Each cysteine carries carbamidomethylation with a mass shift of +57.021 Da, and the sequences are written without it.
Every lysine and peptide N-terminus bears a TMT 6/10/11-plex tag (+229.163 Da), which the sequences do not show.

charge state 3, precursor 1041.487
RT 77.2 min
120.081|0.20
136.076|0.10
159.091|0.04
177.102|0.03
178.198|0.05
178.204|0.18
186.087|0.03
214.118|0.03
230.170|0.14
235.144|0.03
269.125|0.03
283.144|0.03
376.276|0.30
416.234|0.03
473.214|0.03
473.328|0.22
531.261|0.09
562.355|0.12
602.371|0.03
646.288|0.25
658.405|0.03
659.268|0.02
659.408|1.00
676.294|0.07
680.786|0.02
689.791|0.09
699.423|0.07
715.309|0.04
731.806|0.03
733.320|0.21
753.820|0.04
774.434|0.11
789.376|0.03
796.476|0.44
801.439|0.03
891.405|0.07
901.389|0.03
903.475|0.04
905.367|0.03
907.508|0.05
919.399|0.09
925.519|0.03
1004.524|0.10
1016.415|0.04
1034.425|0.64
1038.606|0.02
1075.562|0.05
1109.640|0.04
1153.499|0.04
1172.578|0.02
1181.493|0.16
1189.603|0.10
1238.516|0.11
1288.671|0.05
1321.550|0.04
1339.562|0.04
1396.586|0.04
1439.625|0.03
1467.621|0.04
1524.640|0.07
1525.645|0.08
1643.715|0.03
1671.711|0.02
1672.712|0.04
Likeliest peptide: GEDDSWDFGTGAGFYVNATEDPWK
Probability correct: 0.99
Formula: C136[13C]8H198N30[15N]2O46
Theoretical neutral mass: 3121.4347 Da
Intensity explained: 74%
Bonds covered: 22 of 23
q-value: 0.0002
Stretches of unproven order: G1-E2
Peak assignments: 659.408 (y3), 1034.425 (b7), 376.276 (y1), 646.288 (b4), 733.320 (b5), 120.081 (imm F), 1181.493 (b8), 230.170 (cleaved tag), 562.355 (y2), 774.434 (y4), 1238.516 (b9), 1004.524 (y6), 1189.603 (y8), 136.076 (imm Y), 919.399 (b6), 531.261 (b3), 1525.645 (b13 iso1), 891.405 (a6), 1524.640 (b13), 1075.562 (y7), 1288.671 (y9), 1396.586 (b11), 715.309 (b5-H2O), 1016.415 (b7-H2O), 1153.499 (a8), 159.091 (imm W), 1321.550 (b10-H2O), 1339.562 (b10), 1672.712 (b14 iso1), 903.475 (y5), 1467.621 (b12), 1643.715 (a14), 214.118 (internal VN), 901.389 (b6-H2O), 186.087 (internal NA), 416.234 (b2), 1439.625 (a12), 1671.711 (b14), 1172.578 (y8-NH3)

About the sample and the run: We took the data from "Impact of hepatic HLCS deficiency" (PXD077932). The sample originates from Mus musculus. Conditions of this sample: run type: fraction series; material: liver; genotype: Hlcs floxed; time: 24 h fasted; tmt mix: eGFP-injected control and iCre-injected Hlcs liver knockout; fraction: 13. The proteins underwent trypsin digestion. Fragment spectra were generated by HCD and measured on Orbitrap Fusion Lumos.